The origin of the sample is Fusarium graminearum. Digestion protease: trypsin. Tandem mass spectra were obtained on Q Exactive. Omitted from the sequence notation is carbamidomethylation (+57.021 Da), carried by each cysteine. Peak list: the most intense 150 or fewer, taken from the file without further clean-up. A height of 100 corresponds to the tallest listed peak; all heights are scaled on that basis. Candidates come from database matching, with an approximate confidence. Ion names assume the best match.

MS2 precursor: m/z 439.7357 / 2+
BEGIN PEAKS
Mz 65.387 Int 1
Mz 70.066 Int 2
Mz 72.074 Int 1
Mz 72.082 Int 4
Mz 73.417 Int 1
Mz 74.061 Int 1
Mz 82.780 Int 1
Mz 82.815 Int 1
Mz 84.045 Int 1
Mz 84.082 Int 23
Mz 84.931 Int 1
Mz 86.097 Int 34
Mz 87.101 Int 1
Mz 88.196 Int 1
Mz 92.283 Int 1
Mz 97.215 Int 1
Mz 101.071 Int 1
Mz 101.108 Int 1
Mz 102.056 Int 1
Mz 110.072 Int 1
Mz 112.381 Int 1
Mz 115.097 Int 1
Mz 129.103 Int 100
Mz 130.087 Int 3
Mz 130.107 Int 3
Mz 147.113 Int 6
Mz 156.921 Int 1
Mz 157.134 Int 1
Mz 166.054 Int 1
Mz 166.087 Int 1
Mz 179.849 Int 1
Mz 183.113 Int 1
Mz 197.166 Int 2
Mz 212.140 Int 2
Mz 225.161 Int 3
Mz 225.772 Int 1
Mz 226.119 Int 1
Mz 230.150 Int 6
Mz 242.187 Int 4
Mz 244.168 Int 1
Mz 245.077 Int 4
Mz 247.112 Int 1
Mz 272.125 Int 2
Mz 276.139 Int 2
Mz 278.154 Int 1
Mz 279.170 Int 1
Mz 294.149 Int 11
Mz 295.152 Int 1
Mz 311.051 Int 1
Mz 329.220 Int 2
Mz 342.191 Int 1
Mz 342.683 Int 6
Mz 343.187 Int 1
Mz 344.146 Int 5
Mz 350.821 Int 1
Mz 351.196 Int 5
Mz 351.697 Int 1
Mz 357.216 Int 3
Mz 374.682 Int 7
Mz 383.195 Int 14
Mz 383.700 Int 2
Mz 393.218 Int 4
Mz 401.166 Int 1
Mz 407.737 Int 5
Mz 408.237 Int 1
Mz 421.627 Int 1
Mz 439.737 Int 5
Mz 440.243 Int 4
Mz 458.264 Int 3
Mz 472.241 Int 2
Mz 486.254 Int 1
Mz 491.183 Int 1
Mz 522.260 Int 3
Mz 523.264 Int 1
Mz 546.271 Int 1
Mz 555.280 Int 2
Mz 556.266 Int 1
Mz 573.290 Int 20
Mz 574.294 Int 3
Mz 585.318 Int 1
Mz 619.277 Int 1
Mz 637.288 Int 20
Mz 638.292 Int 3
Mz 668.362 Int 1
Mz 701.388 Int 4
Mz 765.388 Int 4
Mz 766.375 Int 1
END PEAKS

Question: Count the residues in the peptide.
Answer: Length: 7 residues.

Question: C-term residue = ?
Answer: The residue is lysine (K).

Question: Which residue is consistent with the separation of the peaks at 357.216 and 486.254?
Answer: The residue matching the gap of 129.038 is glutamate (E), residue mass 129.043.

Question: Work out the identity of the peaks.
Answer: y_1 +K (147.113), y_2 +M[+15.9949] (294.149), y_3 +V (393.218), y_4 +E (522.260), y_5 +D (637.288), y_6 +K (765.388), y_6(2+) (383.195), b_2 +LK (242.187), b_3 +D (357.216), b_4 +E (486.254), y_1-H2O (129.103), y_1-NH3 (130.087), y_2-CH4SO (230.150), y_2-H2O (276.139), y_5-CH4SO (573.290), y_5-H2O (619.277), y_6-CH4SO (701.388), y_6-CH4SO(2+) (351.196), y_6-NH3(2+) (374.682), b_2-NH3 (225.161), b_6-CH4SO (668.362), a_3 (329.220), a_4 (458.264), prec-CH4SO(2+) (407.737), prec(2+) (439.737), internal DEV (344.146), internal KDEV (472.241), internal DEVM[+15.9949] (491.183), Imm-V (72.082), Imm-E-H2O (84.045), Imm-K-NH3 (84.082), Imm-L/I (86.097), Imm-K (101.108), Imm-E (102.056), Imm-L/I iso1 (87.101), y_1-H2O iso1 (130.107), y_2 iso1 (295.152), y_6-CH4SO(2+) iso1 (351.697), y_6(2+) iso1 (383.700), prec-CH4SO(2+) iso1 (408.237), y_4 iso1 (523.264), y_5-CH4SO iso1 (574.294), y_5 iso1 (638.292)

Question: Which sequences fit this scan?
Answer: LKDEVM[+15.9949]K 0.90

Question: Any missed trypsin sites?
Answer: 1 skipped, after K2.

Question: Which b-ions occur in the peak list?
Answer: b2, b3 and b4.

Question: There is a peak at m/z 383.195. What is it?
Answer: It is y_6(2+) at m/z 383.195: the last 6 residues (KDEVMK), charge 2+.

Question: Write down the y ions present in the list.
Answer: y1, y2, y3, y4, y5 and y6.